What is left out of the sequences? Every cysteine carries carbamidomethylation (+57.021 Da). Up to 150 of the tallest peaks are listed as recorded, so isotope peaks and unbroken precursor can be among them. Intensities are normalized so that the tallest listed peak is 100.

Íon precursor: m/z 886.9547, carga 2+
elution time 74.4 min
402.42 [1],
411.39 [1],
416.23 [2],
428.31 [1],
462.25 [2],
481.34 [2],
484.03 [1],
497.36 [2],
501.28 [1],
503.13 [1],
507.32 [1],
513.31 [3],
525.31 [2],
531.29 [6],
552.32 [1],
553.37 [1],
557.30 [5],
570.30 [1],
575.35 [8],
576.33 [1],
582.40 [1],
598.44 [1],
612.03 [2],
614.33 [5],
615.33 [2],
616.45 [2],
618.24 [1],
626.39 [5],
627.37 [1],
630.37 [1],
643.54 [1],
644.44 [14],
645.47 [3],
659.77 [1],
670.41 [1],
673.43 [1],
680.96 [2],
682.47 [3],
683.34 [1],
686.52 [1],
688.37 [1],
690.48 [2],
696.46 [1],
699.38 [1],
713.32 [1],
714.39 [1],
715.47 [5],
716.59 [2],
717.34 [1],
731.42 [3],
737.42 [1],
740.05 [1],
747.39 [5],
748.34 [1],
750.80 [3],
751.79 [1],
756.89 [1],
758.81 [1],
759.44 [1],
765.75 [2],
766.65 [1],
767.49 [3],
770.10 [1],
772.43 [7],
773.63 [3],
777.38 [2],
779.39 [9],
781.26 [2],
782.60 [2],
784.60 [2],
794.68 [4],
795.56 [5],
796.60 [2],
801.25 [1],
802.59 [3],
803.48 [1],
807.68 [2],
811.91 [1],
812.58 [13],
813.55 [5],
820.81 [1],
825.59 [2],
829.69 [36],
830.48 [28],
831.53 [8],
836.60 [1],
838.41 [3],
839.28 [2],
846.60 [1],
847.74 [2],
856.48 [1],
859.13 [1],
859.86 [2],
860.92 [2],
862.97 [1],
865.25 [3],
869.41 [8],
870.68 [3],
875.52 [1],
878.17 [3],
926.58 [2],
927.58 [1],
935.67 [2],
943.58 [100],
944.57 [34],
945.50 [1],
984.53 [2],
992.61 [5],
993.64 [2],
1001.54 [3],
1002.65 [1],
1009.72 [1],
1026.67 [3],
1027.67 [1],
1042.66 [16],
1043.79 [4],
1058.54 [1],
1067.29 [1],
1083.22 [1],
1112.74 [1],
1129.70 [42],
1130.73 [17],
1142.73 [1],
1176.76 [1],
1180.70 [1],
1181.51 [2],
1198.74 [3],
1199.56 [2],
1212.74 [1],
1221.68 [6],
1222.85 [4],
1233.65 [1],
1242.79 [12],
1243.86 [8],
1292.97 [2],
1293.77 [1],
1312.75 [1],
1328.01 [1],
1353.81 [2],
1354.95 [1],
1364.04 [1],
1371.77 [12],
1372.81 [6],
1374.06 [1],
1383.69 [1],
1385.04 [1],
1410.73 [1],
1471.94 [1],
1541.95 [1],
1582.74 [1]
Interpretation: DTGKEISVPVGDETLGR (99%)
Modifications: none
Molecular formula: C74H125N21O29
Calculated mass: 1771.8952 Da
Bonds covered: 9 of 16
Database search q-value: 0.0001
Taxon: Staphylococcus aureus
Measured neutral mass: 1771.895 Da
Assigned peaks: {"513.31": "b5-H2O", "531.29": "b5", "557.30": "y5-H2O", "575.35": "y5", "576.33": "y5 M+1", "626.39": "b6-H2O", "644.44": "b6", "645.47": "b6 M+1", "731.42": "b7", "747.39": "y7", "748.34": "y7 M+1", "779.39": "y15++", "802.59": "a8", "812.58": "b8-H2O", "829.69": "y16++", "878.17": "p-H2O++", "943.58": "y9", "944.57": "y9 M+1", "1026.67": "b10", "1027.67": "b10 M+1", "1042.66": "y10", "1043.79": "y10 M+1", "1129.70": "y11", "1130.73": "y11 M+1", "1198.74": "b12", "1199.56": "b12 M+1", "1242.79": "y12", "1243.86": "y12 M+1", "1353.81": "y13-H2O", "1354.95": "y13-H2O M+1", "1371.77": "y13", "1372.81": "y13 M+1"}

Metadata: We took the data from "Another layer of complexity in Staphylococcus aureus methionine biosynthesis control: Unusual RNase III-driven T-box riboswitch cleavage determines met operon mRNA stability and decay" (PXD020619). The sample originates from Staphylococcus aureus subsp. aureus str. Newman. Enzyme: trypsin. Fragmentation = CID. Fragments were measured at unit resolution, so match them within 0.5 m/z.